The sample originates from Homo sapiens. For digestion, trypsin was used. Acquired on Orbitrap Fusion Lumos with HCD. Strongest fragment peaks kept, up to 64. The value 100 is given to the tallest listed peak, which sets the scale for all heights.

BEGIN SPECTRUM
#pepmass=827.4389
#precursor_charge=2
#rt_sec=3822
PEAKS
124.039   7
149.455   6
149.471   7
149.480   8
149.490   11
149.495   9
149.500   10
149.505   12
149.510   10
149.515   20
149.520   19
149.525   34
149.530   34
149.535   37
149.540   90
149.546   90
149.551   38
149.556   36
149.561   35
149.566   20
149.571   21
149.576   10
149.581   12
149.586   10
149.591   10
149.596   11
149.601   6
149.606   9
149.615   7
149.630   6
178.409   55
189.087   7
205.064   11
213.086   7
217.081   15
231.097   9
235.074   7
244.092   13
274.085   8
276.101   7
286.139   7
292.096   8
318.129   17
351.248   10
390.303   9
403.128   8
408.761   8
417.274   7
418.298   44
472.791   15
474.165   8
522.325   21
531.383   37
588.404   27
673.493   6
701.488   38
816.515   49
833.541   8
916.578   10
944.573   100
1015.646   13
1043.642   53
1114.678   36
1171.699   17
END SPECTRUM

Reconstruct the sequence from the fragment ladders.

The neutral mass is 1652.863 Da for the 2+ precursor at m/z 827.4389.

Stepping through the b ions from the N-terminus, beginning from a proton (1.007):
b1 418.298: +417.291 = L/I with the terminal +304.21
b2 531.383: +113.085 = L/I
b3 588.404: +57.021 = G
b4 701.488: +113.084 = L/I
b5 816.515: +115.027 = D
b6 944.573: +128.058 = Q
b7 1043.642: +99.069 = V
b8 1114.678: +71.036 = A
b9 1171.699: +57.021 = G
From the last b ion to the whole peptide (MH+, less water): 464.16 = a gap of unknown composition

These steps get as far as (+304.21)-LLGLDQVAG<464.16>, leaving the gaps open. Read L as L or I.

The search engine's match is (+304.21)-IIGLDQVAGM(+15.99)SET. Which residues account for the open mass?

- M(+15.99)SET: calculated 464.158, observed 464.16
Its calculated mass is 1652.862 Da, and the precursor gives 1652.863.

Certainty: very high
Fragment annotation: b1 at 418.30; b2 at 531.38; b3 at 588.40; b4 at 701.49; b5 at 816.52; b6 at 944.57; b7 at 1043.64; b8 at 1114.68; b9 at 1171.70; y2-H2O at 231.10; y3-H2O at 318.13; a1 at 390.30; a4 at 673.49; a6 at 916.58; a7 at 1015.65; int. GM(+15.99)S-H2O at 274.09; int. AGM(+15.99) at 276.10; int. GLD at 286.14; int. GM(+15.99)S at 292.10